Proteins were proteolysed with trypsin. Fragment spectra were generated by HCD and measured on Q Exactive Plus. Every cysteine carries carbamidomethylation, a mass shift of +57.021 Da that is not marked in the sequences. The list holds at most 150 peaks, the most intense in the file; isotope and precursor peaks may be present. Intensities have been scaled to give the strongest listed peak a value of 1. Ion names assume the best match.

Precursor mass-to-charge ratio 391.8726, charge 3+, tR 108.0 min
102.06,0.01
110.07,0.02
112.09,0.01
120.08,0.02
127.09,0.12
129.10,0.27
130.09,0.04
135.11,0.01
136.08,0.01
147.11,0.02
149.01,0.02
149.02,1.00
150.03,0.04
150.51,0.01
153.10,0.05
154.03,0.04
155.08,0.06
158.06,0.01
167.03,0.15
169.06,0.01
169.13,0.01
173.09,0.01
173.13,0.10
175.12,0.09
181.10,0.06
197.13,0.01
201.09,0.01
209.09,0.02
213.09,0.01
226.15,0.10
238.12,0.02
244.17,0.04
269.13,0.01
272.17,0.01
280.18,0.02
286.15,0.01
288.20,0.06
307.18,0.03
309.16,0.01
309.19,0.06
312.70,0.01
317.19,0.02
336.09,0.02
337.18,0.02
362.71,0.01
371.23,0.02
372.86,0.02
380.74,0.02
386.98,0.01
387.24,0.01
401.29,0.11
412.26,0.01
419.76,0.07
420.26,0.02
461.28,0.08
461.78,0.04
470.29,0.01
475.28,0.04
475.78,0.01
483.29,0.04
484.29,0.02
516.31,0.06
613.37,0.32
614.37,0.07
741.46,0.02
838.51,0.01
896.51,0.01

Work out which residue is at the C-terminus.
That is arginine (R).

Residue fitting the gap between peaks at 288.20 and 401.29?
Difference 113.09, in line with leucine or isoleucine (L/I) (residue mass 113.08).

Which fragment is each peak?
y1 +R: 175.12
y2 +L: 288.20
y3 +L: 401.29
y4 +D: 516.31
y5 +P: 613.37
y5 2+: 307.18
y6 +K: 741.46
y6 2+: 371.23
y7 +P: 838.51
y7 2+: 419.76
y7 3+: 280.18
y9 3+ +PT[Phospho]: 372.86
b2 +GP: 155.08
b3 +T[Phospho]: 336.09
y8-H3PO4 2+: 461.28
b3-H3PO4: 238.12
a2: 127.09
imm. R-NH3: 112.09
y7 2+ M+1: 420.26
y8-H3PO4 2+ M+1: 461.78
y5 M+1: 614.37

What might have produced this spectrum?
GPT[Phospho]PKPDLLR - firm, 99%